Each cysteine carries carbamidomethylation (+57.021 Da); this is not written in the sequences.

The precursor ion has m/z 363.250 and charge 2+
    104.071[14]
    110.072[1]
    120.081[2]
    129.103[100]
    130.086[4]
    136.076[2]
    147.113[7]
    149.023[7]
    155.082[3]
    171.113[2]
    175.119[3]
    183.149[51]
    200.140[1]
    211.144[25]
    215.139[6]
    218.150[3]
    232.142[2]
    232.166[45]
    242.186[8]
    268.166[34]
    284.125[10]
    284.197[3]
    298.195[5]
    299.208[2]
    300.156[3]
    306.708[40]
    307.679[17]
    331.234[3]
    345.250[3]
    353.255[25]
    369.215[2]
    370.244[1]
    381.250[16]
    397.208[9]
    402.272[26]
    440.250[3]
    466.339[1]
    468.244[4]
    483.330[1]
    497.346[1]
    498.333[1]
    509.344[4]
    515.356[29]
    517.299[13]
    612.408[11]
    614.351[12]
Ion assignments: 232.166 [y(2)], 345.250 [y(3)], 402.272 [y(4)], 515.356 [y(5)], 612.408 [y(6)], 306.708 [y(6)^2+], 211.144 [b(2)], 381.250 [b(4)], 215.139 [y(2)-17], 498.333 [y(5)-17], 298.195 [y(6)-17^2+], 183.149 [a(2)], 353.255 [a(4)], 171.113 [internal-LG], 268.166 [internal-PLG], 284.197 [internal-LGI]
Peptide: LPLGIK[Methyl]A (fairly high)
Elemental formula: C35H64N8O8
Calculated monoisotopic mass: 724.4847 Da
Explained intensity: 57%
Bonds covered: 5 of 6
Protein: 4-amino-5-hydroxymethyl-2-methylpyrimidine phosphate synthase (nmt-1, A7UXC1)
Protein positions: 336-342
Organism: Neurospora crassa
Precursor neutral mass: 724.485 Da

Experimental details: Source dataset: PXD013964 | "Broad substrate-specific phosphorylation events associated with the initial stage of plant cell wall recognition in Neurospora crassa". The sample was taken from Neurospora crassa. Conditions of this sample: strain: FGSC 2489; genotype: wild type; medium: Vogel's salts, pre-grown on 2% sucrose; treatment: D-galacturonic acid + L-rhamnose; dose: 1 mM each; time: 2 minute. Protein digestion was performed with trypsin. Instrument used: Q Exactive.